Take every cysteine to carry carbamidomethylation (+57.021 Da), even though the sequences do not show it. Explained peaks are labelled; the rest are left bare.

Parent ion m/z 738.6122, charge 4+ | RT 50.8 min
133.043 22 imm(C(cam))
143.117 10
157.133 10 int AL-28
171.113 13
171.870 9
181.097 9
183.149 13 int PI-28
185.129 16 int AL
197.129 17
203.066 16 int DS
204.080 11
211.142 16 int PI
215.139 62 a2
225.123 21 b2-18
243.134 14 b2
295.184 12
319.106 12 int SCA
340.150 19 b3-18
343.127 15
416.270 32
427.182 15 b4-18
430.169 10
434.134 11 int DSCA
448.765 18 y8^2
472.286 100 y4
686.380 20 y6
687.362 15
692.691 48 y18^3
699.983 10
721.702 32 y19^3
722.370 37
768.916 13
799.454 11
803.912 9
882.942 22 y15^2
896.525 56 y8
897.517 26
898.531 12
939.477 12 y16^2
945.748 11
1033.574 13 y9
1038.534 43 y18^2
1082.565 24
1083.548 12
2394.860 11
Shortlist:
1. ELDSCALSPTINDHFAFHPIVDPLSR | 90%
Molecular formula: C131H199N35O41S
Precursor mass error: -2.9 ppm
Share of listed intensity explained: 65%
Backbone bonds with an ion: 9 of 25
Protein's organism: Escherichia coli
Order not fixed by the main ion series: E1-L2, D3-L7, P9-T10, N12-F17, P19-I20, V21-D22, P23-R26

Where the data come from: Species listed for the study: Escherichia coli and Saccharomyces cerevisiae. Enzyme used for proteolysis: trypsin. For these measurements the instrument was Orbitrap Exploris 480 and fragmentation was done by HCD.